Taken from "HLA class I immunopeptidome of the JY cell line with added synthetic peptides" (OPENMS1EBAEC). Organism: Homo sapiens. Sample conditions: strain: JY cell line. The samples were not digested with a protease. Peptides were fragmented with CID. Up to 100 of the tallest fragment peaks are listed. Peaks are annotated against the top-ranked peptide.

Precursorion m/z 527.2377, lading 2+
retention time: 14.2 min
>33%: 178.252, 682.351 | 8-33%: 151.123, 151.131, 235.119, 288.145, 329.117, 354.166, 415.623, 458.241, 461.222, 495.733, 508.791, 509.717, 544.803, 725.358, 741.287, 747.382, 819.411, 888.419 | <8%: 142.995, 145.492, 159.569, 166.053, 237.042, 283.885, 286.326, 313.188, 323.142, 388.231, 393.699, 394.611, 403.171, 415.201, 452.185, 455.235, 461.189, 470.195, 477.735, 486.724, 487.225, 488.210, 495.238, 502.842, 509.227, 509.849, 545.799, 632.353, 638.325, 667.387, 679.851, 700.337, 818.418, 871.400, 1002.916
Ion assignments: y1 at 166.053; y2 at 329.117; y6 at 741.287; b3 at 313.188; b6 at 638.325; b7 at 725.358; b8 at 888.419; b8-NH3 at 871.400; parent-CH4SO++ at 495.238
Leading candidate: SPKPNNSYM(+15.99) (0.90)
PTMs: oxidation on M9; Chemical formula: C44H68N12O16S; Calculated monoisotopic mass: 1052.4597 Da; Precursor error: +1.1 ppm; Precursor neutral mass: 1052.461 Da